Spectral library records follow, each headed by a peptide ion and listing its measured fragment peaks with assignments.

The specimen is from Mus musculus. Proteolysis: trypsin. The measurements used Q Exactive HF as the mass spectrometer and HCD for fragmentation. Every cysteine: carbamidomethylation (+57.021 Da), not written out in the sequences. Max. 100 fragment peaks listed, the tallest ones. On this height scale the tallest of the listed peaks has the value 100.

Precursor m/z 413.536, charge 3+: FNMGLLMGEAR
120.081 100 imm. F
129.102 24
130.065 19
130.086 11
136.075 13
141.102 3
143.117 6
147.112 11
155.081 3
157.133 17
158.092 14 y1-NH3
159.077 4 GE-CO internal
159.091 11
169.133 11
170.059 4
173.129 3
175.119 49 y1
177.103 4
183.111 4
183.149 4
185.128 5
186.124 3
187.071 7 GE internal
187.143 6
188.143 3
189.068 11 MG internal
197.128 5
199.180 11
200.139 5
201.122 3
205.096 4
211.144 3
212.217 3
217.097 4
229.129 10 y2-NH3
233.165 6
245.094 3 b2-NH3
246.089 7 NM internal
246.155 58 y2
249.158 3
261.158 3
262.118 18 b2
294.179 3
303.111 11 NMG internal
304.984 12
375.197 6 y3
397.186 3
399.164 4
405.157 4
415.190 4 y4-NH3
416.198 5 NMGL internal
432.218 75 y4
433.156 5 b4-NH3
518.243 5
546.234 5 b5-NH3
563.260 35 b5
677.343 3
1016.712 3
1047.719 3
1091.011 3
Confidence: 0.99

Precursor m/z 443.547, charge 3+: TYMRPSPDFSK
120.081 80 imm. F
129.066 4
129.091 3
129.102 100 y1-H2O
130.065 3
130.086 76 y1-NH3
136.075 94 imm. Y
138.091 9
141.102 14
143.117 7
147.112 94 y1
155.117 7
157.108 9
167.117 3
169.097 13
171.112 33
173.127 4
174.091 9
175.118 11
179.048 7
182.128 57
183.112 59
185.090 3
192.101 12
193.096 9
199.179 7
200.139 24
207.112 8
210.123 21
213.086 12
216.134 9 y2-H2O
219.112 8
228.133 4
232.140 22
233.165 15
234.144 26 y2
235.107 12
237.097 3
237.122 78 a2
242.187 4
249.159 9
253.163 7
254.160 10
260.196 36
262.150 3
267.111 7
270.189 3
271.122 18
276.101 25
277.154 4
281.160 8
288.147 8 y5-H2O 2+
310.175 23
312.680 3
322.688 21
325.198 4
348.192 7
363.199 6 y3-H2O
381.212 18 y3
383.274 4
393.247 3
413.212 8
414.213 8
416.226 3
423.259 7
432.202 21
434.248 14
451.209 4 YMR internal
472.231 4 MRPS internal
476.279 11
497.243 3
511.276 4
532.758 16 y9 2+
537.293 3
545.285 33
547.317 17
554.319 9
557.305 6
586.316 3
593.289 7 y5
604.316 3
608.294 3
609.279 11
614.293 8 y10 2+
623.349 8
624.350 12
626.302 91
635.299 4
644.370 21
657.362 9
658.367 58
675.359 3
684.310 39
739.380 4
757.431 3
772.429 14
777.372 3 y7
831.377 8
847.375 28
918.413 4
Confidence: 0.99

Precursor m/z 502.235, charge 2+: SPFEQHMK
120.081 44 imm. F
128.107 4
129.065 4
129.102 66 y1-H2O
130.086 33 y1-NH3
131.081 7
136.076 25
141.101 4
142.068 4
145.061 3
147.113 31 y1
155.081 5
155.117 3
157.097 33 a2
158.092 24
159.076 10
159.091 3
167.055 10
169.096 3
173.128 68
175.118 100
181.060 4
185.091 14 b2
186.086 3
187.107 3
187.144 4
197.127 3
199.070 3
201.122 17
215.138 15
216.098 20
217.133 11
219.113 4
223.395 4
223.417 8
226.117 4
226.154 5
228.174 3
234.145 5
240.134 5
241.895 3
243.132 13
244.164 6
245.126 5
249.097 7
251.149 4
258.143 13
267.107 6
269.104 4
271.176 14
272.135 3 y4 2+
274.185 13
276.153 5
278.154 4 y2
285.154 3
288.202 86
299.061 24
300.142 5
314.148 3 b3-H2O
328.192 3
332.194 3
344.974 6
346.190 3
348.166 3
356.194 3
359.025 4
375.097 3
384.190 4
401.211 5
413.212 11
415.037 4
415.209 12 y3
443.203 4
458.715 5 y7 2+
463.152 3
484.279 3
485.276 5
488.247 21
514.242 3
520.245 6
542.233 5 FEQH internal
543.265 4 y4
569.833 3
587.318 23
634.314 4
636.733 3
648.311 3
660.340 4
672.308 15 y5
698.335 4
715.369 4
732.362 5
761.390 6
802.402 35
819.376 24 y6
Confidence: 0.99